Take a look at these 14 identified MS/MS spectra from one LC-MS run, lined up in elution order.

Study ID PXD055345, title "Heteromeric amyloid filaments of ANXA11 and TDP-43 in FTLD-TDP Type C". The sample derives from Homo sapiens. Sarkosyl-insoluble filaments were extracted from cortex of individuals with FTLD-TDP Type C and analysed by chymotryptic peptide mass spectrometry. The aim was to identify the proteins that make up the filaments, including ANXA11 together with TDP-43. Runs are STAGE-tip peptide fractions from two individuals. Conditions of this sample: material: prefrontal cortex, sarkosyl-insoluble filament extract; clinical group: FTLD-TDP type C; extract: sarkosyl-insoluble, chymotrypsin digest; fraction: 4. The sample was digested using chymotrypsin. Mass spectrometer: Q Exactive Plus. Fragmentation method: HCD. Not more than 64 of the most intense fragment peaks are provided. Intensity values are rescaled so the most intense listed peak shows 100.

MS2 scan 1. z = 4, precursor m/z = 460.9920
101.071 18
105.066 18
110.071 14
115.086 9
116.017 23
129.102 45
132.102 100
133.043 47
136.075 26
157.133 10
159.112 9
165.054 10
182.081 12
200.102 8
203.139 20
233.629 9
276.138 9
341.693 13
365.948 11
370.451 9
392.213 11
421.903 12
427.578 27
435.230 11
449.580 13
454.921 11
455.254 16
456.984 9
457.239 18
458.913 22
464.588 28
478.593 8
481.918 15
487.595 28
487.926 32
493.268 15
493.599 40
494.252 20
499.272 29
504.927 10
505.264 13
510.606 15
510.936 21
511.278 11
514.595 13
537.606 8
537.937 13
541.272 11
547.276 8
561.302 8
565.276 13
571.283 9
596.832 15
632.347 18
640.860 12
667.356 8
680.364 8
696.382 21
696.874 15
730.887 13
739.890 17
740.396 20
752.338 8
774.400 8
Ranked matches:
* AREHGSNKKLAAQSC[Carbamidomethyl]AL (confidence 0.99)
Peak labels: [(101.07, "imm(Q)"), (110.07, "imm(H)"), (132.10, "y1"), (133.04, "imm(C(cam))"), (203.14, "y2"), (276.14, "b5++"), (421.90, "b12+++"), (464.59, "b13+++"), (493.60, "b14+++"), (494.25, "b4"), (561.30, "b10++"), (596.83, "b11++"), (632.35, "b12++"), (696.38, "b13++"), (730.89, "b14-H2O++"), (739.89, "b14++"), (740.40, "b14++ 13C"), (752.34, "b7")]

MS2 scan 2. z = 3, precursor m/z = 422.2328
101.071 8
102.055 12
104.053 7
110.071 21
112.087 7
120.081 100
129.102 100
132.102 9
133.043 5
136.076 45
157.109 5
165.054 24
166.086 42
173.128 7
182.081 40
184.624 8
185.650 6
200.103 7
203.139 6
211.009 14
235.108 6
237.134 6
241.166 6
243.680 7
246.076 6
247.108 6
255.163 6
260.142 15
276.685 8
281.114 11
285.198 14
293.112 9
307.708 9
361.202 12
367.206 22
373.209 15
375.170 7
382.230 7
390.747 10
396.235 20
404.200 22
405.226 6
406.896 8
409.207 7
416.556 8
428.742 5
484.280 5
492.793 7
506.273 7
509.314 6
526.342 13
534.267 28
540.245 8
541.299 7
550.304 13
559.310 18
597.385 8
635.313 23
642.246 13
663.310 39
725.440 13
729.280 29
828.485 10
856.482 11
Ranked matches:
* RKLQAQMKDF (confidence 0.99)
Peak labels: [(101.07, "imm(Q)"), (104.05, "imm(M)"), (112.09, "imm(R-NH3)"), (120.08, "imm(F)"), (166.09, "y1"), (255.16, "b4-NH3++"), (281.11, "y2"), (285.20, "b2"), (375.17, "int(MKD)"), (409.21, "y3"), (416.56, "parent-NH3+++"), (428.74, "b7++"), (484.28, "b8-NH3++"), (492.79, "b8++"), (509.31, "b4-NH3"), (526.34, "b4"), (540.25, "y4"), (541.30, "b9-H2O++"), (550.30, "b9++"), (597.39, "b5"), (725.44, "b6"), (828.49, "a7"), (856.48, "b7")]

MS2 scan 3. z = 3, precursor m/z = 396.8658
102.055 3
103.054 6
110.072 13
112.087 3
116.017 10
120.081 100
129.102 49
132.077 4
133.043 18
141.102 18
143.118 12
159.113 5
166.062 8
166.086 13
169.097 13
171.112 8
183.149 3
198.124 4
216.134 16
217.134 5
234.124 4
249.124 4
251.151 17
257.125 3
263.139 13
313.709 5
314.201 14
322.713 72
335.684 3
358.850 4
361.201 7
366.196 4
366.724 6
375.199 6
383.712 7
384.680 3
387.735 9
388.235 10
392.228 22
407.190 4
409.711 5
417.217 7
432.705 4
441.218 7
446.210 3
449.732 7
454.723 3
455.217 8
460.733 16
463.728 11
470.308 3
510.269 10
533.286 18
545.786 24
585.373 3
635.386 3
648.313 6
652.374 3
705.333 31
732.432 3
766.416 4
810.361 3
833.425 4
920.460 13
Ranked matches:
* IHKSSVNC[Carbamidomethyl]PF (confidence 0.99)
Peak labels: [(110.07, "imm(H)"), (120.08, "imm(F)"), (133.04, "imm(C(cam))"), (166.09, "y1"), (251.15, "b2"), (263.14, "y2"), (375.20, "b7-NH3++"), (383.71, "b7++"), (454.72, "b8-H2O++"), (455.22, "b8-NH3++"), (463.73, "b8++"), (652.37, "b6"), (766.42, "b7")]
Probably mixed in: PAVSKGDGMRGL/3 at m/z 396.54, with b2 169.10, y5 533.29, y6 648.31, y7 705.33, y8 833.43, y9 920.46

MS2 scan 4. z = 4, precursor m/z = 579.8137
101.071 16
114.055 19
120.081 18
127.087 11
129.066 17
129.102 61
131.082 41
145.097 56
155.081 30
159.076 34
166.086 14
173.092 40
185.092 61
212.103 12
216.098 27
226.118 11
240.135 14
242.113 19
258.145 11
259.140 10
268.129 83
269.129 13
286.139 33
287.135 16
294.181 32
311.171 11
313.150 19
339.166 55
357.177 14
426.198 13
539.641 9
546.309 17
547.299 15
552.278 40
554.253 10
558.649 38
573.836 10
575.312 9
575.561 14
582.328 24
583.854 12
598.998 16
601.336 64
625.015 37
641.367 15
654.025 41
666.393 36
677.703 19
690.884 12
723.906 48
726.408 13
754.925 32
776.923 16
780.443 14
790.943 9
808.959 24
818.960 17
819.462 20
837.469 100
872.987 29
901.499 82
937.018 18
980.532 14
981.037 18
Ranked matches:
* [Acetyl]-AATASAGAGGIDGKPRTSPKSVKF (confidence 0.99)
Peak labels: [(101.07, "int(AG-CO)"), (114.06, "b1"), (120.08, "imm(F)"), (129.07, "int(AG)"), (131.08, "int(AS-CO)"), (145.10, "int(AT-CO)"), (155.08, "int(AT-H2O)"), (159.08, "int(AS)"), (166.09, "y1"), (173.09, "int(AT)"), (185.09, "b2"), (216.10, "int(SAG)"), (258.15, "a3"), (268.13, "b3-H2O"), (286.14, "b3"), (287.14, "int(ASAG)"), (294.18, "y2"), (339.17, "b4-H2O"), (357.18, "b4"), (426.20, "b5-H2O"), (539.64, "y15+++"), (554.25, "b7-H2O"), (558.65, "y16+++"), (573.84, "y10++"), (575.31, "parent-H2O++++"), (575.56, "parent-NH3++++"), (582.33, "y17+++"), (601.34, "y18+++"), (625.02, "y19+++"), (654.03, "y20+++"), (666.39, "y12++"), (677.70, "y21+++"), (723.91, "y13++"), (780.44, "y14++"), (808.96, "y15++"), (837.47, "y16++"), (872.99, "y17++"), (901.50, "y18++"), (937.02, "y19++"), (980.53, "y20++"), (981.04, "y20++ 13C")]

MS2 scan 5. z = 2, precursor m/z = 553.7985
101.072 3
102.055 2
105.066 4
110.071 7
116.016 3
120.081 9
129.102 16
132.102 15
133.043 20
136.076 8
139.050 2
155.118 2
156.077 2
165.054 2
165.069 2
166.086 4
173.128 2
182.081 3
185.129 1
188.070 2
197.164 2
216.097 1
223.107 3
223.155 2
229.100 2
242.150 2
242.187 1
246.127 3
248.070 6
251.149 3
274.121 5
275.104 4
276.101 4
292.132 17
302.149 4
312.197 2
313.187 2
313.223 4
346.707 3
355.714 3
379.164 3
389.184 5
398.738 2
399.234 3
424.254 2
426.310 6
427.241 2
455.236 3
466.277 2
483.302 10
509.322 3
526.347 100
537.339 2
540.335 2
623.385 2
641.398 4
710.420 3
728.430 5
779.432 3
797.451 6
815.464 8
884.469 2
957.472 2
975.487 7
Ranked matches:
* KLALQSSSC[Carbamidomethyl]L (confidence 0.99)
Peak labels: [(101.07, "imm(Q)"), (132.10, "y1"), (133.04, "imm(C(cam))"), (242.19, "b2"), (274.12, "y2-H2O"), (292.13, "y2"), (312.20, "b6-H2O++"), (313.19, "int(ALQ)"), (313.22, "b3"), (355.71, "b7-H2O++"), (379.16, "y3"), (399.23, "b8-H2O++"), (426.31, "b4"), (537.34, "b5-NH3"), (623.39, "b6-H2O"), (641.40, "b6"), (710.42, "b7-H2O"), (728.43, "b7"), (797.45, "b8-H2O"), (815.46, "b8"), (957.47, "b9-H2O"), (975.49, "b9")]

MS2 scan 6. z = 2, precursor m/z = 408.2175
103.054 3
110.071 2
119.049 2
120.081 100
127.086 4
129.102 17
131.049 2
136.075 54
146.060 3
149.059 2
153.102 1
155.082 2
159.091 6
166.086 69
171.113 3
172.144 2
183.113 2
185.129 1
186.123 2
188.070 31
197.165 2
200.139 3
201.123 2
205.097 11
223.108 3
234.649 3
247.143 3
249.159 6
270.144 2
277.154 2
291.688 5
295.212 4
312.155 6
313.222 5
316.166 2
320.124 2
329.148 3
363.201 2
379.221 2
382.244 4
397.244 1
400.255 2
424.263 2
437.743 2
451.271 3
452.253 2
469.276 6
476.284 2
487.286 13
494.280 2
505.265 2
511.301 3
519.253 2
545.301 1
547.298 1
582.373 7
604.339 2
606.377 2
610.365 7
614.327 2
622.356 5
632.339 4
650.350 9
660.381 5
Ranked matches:
* KAISSYF (confidence 0.99)
Peak labels: [(120.08, "imm(F)"), (136.08, "imm(Y)"), (166.09, "y1"), (172.14, "a2"), (183.11, "b2-NH3"), (185.13, "int(AI)"), (200.14, "b2"), (201.12, "int(IS)"), (295.21, "b3-H2O"), (313.22, "b3"), (329.15, "y2"), (382.24, "b4-H2O"), (400.26, "b4"), (469.28, "b5-H2O"), (487.29, "b5"), (622.36, "a6"), (632.34, "b6-H2O"), (650.35, "b6")]

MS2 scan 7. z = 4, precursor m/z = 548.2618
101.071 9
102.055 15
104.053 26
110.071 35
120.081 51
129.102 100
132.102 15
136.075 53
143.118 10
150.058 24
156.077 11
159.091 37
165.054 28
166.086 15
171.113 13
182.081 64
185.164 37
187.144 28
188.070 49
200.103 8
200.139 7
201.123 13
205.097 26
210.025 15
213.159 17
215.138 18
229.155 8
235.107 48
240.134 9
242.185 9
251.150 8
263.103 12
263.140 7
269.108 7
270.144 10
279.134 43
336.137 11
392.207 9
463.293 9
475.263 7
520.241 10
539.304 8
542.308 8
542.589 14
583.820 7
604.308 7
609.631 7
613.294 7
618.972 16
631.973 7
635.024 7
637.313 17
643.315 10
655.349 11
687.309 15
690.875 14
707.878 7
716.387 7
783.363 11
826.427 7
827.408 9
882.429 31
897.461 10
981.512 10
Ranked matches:
* DFEKNQLKEDQDKVHMW (confidence 0.90)
Peak labels: [(101.07, "imm(Q)"), (102.06, "imm(E)"), (104.05, "imm(M)"), (110.07, "imm(H)"), (120.08, "imm(F)"), (159.09, "imm(W)"), (205.10, "y1"), (235.11, "a2"), (263.10, "b2"), (336.14, "y2"), (520.24, "b4"), (618.97, "b15+++"), (643.32, "y15+++")]

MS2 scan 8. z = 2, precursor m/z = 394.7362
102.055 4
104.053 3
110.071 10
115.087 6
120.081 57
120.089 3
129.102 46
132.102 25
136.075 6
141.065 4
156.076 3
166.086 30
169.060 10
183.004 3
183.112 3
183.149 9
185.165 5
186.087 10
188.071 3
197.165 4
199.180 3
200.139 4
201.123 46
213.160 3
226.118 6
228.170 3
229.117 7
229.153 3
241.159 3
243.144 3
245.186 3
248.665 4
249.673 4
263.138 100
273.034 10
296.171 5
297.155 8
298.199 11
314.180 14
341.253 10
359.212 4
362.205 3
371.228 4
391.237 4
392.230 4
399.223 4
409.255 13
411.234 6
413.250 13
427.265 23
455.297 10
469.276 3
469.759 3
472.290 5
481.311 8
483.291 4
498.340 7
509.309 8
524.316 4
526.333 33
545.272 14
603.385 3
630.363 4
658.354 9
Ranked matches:
* ANKIVPF (confidence 0.99)
Peak labels: [(120.08, "imm(F)"), (166.09, "y1"), (169.06, "b2-NH3"), (185.17, "int(IV-CO)"), (186.09, "b2"), (213.16, "int(IV)"), (243.14, "int(NK)"), (263.14, "y2"), (296.17, "b3-H2O"), (297.16, "b3-NH3"), (314.18, "b3"), (341.25, "int(KIV)"), (362.21, "y3"), (409.26, "b4-H2O"), (427.27, "b4"), (455.30, "int(NKIV)"), (498.34, "a5"), (509.31, "b5-NH3"), (526.33, "b5"), (603.39, "y5")]

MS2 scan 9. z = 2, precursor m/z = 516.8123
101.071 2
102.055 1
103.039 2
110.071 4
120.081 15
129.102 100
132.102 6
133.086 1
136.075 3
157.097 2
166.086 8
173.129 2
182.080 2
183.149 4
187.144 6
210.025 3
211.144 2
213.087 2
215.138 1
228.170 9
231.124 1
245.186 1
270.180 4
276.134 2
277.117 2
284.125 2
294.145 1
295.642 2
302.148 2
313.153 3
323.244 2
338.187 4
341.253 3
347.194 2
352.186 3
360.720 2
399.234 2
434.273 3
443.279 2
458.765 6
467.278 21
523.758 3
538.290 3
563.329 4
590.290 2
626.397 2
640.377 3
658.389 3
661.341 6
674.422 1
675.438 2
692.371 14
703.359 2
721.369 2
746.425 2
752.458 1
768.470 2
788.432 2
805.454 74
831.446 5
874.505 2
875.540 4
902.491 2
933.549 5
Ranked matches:
* VKLERIQF (confidence 0.99)
Peak labels: [(101.07, "imm(Q)"), (102.06, "imm(E)"), (120.08, "imm(F)"), (166.09, "y1"), (211.14, "b2-NH3"), (228.17, "b2"), (276.13, "y2-H2O"), (277.12, "y2-NH3"), (294.15, "y2"), (323.24, "b3-H2O"), (341.25, "b3"), (399.23, "int(LER)"), (434.27, "b7++"), (458.77, "y7-NH3++"), (467.28, "y7++"), (563.33, "y4"), (626.40, "b5"), (692.37, "y5"), (788.43, "y6-NH3"), (805.45, "y6"), (933.55, "y7")]

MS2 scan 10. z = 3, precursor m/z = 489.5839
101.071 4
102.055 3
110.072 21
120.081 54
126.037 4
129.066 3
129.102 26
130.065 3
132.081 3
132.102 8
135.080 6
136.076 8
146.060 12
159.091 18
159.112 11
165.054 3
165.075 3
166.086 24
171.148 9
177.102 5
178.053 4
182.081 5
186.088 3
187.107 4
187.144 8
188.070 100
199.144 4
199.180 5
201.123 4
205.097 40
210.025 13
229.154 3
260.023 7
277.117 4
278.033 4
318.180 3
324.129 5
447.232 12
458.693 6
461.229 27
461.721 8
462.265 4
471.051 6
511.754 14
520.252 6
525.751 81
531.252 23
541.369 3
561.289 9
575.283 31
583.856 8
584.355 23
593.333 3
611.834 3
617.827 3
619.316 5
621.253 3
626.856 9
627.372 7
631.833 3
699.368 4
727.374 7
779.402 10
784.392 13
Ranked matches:
* RSATDPVGHEVIW (confidence 0.99)
Peak labels: [(102.06, "imm(E)"), (110.07, "imm(H)"), (159.09, "imm(W)"), (205.10, "y1"), (318.18, "y2"), (324.13, "int(GHE)"), (461.23, "b9++"), (520.25, "int(PVGHE)"), (525.75, "b10++"), (531.25, "b5"), (575.28, "b11++"), (619.32, "int(PVGHEV)"), (727.37, "b7"), (784.39, "b8")]

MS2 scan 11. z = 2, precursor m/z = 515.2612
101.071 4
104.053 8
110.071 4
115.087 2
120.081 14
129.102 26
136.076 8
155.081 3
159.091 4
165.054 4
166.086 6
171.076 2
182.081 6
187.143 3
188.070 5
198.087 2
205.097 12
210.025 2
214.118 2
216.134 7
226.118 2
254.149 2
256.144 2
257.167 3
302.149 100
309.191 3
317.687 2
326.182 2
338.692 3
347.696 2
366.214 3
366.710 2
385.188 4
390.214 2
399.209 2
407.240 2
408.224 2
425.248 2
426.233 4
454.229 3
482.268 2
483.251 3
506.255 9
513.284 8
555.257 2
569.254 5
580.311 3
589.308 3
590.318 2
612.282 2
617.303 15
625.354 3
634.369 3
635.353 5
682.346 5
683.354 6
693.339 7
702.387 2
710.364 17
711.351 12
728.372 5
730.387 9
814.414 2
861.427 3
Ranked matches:
* QSKVGPMPW (confidence 0.90)
Peak labels: [(101.07, "a1"), (104.05, "imm(M)"), (155.08, "int(GP)"), (159.09, "imm(W)"), (198.09, "b2-H2O"), (205.10, "y1"), (216.13, "int(SK)"), (254.15, "int(VGP)"), (302.15, "y2"), (326.18, "b3-H2O"), (385.19, "int(VGPM)"), (399.21, "y7-NH3++"), (425.25, "b4-H2O"), (426.23, "b4-NH3"), (482.27, "b5-H2O"), (483.25, "b5-NH3"), (506.26, "parent-H2O++"), (580.31, "b6-NH3"), (710.36, "b7-H2O"), (711.35, "b7-NH3"), (728.37, "b7"), (814.41, "y7")]

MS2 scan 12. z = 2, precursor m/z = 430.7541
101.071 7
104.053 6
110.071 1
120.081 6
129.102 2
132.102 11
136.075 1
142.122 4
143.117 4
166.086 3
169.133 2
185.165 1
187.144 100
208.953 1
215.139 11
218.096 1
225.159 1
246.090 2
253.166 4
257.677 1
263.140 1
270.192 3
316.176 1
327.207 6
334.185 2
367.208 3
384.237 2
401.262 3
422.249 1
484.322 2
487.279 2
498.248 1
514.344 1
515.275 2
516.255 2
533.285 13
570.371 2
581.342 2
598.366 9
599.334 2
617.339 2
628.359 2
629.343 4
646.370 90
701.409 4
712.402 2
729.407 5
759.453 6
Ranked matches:
* TILRNML (confidence 0.99)
Peak labels: [(104.05, "imm(M)"), (132.10, "y1"), (187.14, "a2"), (215.14, "b2"), (218.10, "int(NM-CO)"), (246.09, "int(NM)"), (263.14, "y2"), (270.19, "int(LR)"), (384.24, "int(LRN)"), (484.32, "b4"), (515.28, "y4-H2O"), (516.26, "y4-NH3"), (533.29, "y4"), (570.37, "a5"), (581.34, "b5-NH3"), (598.37, "b5"), (629.34, "y5-NH3"), (646.37, "y5"), (701.41, "a6"), (729.41, "b6"), (759.45, "y6")]

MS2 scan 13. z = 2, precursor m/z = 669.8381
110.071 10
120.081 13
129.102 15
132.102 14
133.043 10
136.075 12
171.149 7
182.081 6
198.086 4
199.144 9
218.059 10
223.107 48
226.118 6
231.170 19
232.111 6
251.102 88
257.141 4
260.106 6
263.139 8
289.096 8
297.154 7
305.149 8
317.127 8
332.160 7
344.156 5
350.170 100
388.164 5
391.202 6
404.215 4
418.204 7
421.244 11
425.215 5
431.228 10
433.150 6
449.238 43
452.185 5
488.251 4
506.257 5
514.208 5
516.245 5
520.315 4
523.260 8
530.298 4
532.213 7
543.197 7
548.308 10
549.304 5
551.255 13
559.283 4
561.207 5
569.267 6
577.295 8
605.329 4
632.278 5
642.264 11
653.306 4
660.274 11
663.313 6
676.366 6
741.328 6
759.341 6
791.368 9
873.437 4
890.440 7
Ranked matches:
* SYVVVGAGSAGC[Carbamidomethyl]VL (confidence 0.99)
Peak labels: [(132.10, "y1"), (133.04, "imm(C(cam))"), (136.08, "imm(Y)"), (171.15, "int(VV-CO)"), (199.14, "int(VV)"), (218.06, "int(GC[Carbamidomethyl])"), (223.11, "a2"), (231.17, "y2"), (232.11, "int(C[Carbamidomethyl]V-CO)"), (251.10, "b2"), (260.11, "int(C[Carbamidomethyl]V)"), (263.14, "int(YV)"), (289.10, "int(AGC[Carbamidomethyl])"), (317.13, "int(GC[Carbamidomethyl]V)"), (332.16, "b3-H2O"), (350.17, "b3"), (388.16, "int(AGC[Carbamidomethyl]V)"), (391.20, "y3"), (421.24, "a4"), (431.23, "b4-H2O"), (449.24, "b4"), (520.32, "a5"), (530.30, "b5-H2O"), (548.31, "b5"), (605.33, "b6"), (663.31, "y7"), (676.37, "b7"), (791.37, "y9"), (873.44, "b10-H2O"), (890.44, "y10")]

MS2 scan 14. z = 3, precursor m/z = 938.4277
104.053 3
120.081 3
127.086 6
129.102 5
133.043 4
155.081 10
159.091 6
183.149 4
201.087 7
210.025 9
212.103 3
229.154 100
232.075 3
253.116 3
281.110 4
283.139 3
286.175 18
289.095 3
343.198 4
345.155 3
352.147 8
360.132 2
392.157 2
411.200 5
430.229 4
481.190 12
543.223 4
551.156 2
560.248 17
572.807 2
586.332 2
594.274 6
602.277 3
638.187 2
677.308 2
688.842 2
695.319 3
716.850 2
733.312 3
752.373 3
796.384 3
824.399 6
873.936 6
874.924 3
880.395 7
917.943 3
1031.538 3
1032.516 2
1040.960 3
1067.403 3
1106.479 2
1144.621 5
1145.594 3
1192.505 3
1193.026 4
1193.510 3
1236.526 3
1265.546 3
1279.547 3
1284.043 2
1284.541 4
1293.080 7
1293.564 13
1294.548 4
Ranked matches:
* WGTKIKDAMIC[Carbamidomethyl]AGASGVSSC[Carbamidomethyl]MGDSGGPL (confidence 0.99)
Peak labels: [(104.05, "imm(M)"), (127.09, "int(GP-CO)"), (133.04, "imm(C(cam))"), (155.08, "int(GP)"), (159.09, "imm(W)"), (212.10, "int(GGP)"), (229.15, "y2"), (232.08, "int(C[Carbamidomethyl]A)"), (286.18, "y3"), (289.10, "int(C[Carbamidomethyl]AG)"), (343.20, "y4"), (345.16, "b3"), (360.13, "int(C[Carbamidomethyl]AGA)"), (430.23, "y5"), (572.81, "b10++"), (586.33, "b5"), (602.28, "y7"), (716.85, "b13++"), (733.31, "y8"), (752.37, "b14++"), (824.40, "b16++"), (873.94, "b17++"), (1031.54, "b9"), (1067.40, "y11"), (1144.62, "b10"), (1192.51, "b23++"), (1284.04, "b26-H2O++"), (1284.54, "b26-NH3++"), (1293.08, "b26++")]